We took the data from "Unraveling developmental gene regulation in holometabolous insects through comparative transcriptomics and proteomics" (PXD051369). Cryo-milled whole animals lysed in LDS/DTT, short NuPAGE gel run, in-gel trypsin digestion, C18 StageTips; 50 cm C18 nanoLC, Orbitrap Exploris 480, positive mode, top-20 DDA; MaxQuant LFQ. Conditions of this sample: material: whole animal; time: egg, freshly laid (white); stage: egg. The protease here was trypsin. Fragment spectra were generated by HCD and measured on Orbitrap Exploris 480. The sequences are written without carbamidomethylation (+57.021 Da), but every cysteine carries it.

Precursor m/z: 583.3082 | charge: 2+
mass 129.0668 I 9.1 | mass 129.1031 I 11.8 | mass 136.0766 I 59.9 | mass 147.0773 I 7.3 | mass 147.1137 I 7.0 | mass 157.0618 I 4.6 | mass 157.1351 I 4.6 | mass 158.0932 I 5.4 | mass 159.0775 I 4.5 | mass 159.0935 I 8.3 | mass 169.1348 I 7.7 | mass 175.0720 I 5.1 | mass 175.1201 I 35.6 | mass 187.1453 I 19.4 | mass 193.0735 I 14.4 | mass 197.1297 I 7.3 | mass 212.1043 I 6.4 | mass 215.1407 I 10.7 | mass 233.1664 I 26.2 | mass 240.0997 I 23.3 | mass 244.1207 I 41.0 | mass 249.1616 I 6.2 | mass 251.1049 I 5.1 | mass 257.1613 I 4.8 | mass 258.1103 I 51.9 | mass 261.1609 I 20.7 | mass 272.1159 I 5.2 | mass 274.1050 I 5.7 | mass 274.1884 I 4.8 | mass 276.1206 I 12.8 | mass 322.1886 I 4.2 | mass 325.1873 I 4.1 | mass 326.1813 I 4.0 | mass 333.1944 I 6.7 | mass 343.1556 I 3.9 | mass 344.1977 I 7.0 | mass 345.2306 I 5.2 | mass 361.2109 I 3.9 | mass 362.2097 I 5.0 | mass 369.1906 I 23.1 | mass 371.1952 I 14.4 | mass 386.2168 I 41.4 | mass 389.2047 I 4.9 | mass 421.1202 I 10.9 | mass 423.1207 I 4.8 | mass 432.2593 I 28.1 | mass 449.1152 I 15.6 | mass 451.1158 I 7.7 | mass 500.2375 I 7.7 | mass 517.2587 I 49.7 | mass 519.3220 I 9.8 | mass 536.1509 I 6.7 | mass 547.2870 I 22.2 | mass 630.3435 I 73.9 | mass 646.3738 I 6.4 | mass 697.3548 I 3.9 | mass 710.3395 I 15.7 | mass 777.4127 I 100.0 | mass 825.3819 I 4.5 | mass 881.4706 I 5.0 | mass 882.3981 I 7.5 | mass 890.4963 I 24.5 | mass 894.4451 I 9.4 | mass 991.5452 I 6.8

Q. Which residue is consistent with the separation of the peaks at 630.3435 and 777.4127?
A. Observed 147.0692, residue mass 147.0684, matched to phenylalanine (F).

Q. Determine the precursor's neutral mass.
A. 1164.602 Da, i.e. (m/z − 1.00728) × 2.

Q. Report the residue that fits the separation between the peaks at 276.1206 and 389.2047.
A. The match is leucine or isoleucine (L/I): gap 113.0841, residue mass 113.0841.

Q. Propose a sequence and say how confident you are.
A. SSTLFLMPNR
Conf.: very high

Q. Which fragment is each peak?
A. 147.0773 -> a2, 157.0618 -> b2-H2O, 158.0932 -> y1-NH3, 175.0720 -> b2, 175.1201 -> y1, 187.1453 -> TL-CO internal, 197.1297 -> TL-H2O internal, 212.1043 -> PN internal, 215.1407 -> TL internal, 233.1664 -> LF-CO internal, 258.1103 -> b3-H2O, 261.1609 -> LF internal, 276.1206 -> b3, 344.1977 -> TLF-H2O internal, 361.2109 -> a4, 362.2097 -> TLF internal, 369.1906 -> y3-NH3, 371.1952 -> b4-H2O, 386.2168 -> y3, 389.2047 -> b4, 517.2587 -> y4, 630.3435 -> y5, 777.4127 -> y6, 890.4963 -> y7, 991.5452 -> y8

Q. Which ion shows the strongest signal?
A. The peak at m/z 777.4127 is the ion y6, which here means the last 6 residues (FLMPNR), charge 1+.

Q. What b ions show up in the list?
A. b2, b3 and b4.

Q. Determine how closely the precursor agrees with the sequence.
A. That is an error of +4.9 ppm, since the calculated m/z is 583.3053.